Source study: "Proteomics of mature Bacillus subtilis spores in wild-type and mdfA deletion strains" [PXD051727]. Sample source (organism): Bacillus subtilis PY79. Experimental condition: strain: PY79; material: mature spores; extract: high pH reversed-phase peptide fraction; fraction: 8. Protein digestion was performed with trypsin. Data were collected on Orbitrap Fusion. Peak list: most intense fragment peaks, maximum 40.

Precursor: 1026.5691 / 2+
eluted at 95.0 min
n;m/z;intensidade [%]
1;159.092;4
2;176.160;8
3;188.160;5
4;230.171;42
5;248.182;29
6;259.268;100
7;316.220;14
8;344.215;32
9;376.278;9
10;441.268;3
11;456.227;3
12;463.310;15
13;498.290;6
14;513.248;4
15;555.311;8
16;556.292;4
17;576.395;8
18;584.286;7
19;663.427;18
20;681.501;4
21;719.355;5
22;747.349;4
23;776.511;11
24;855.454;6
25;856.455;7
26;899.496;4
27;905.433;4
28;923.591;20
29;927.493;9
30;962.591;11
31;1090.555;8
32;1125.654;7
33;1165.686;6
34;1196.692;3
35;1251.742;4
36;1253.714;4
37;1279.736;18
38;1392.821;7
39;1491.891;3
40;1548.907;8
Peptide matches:
1) [TMT6plex]-NPGGPFGAYWLSLSK[TMT6plex], 99%
Modifications: a TMT 6/10/11-plex tag on the N-terminus and a TMT 6/10/11-plex tag on K15; Chemical formula: C92[13C]8H148N20[15N]2O24; Mass error: -0.5 ppm; Matched intensity: 49%; Cleavages seen: 13 of 14; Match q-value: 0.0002; Source protein: Putative L,D-transpeptidase YkuD (ykuD, O34816); Position in protein: 103-117; Taxon: Bacillus subtilis; Measured neutral mass: 2051.124 Da; Order taken from the database: P5-F6
Ions assigned: whole tag at 230.171; b_1 at 344.215; y_4 at 663.427; y_2 at 463.310; a_1 at 316.220; y_6 at 962.591; y_5 at 776.511; b_8 at 927.493; y_1 at 376.278; b_4 at 555.311; b_9 at 1090.555; y_3 at 576.395; y_7 at 1125.654; b_7 at 856.455; b_3 at 498.290; y_9 at 1253.714; internal PGGPFG at 513.248; a_8 at 899.496; W immonium at 159.092; b_2 at 441.268; internal PGGPF at 456.227; y_8 at 1196.692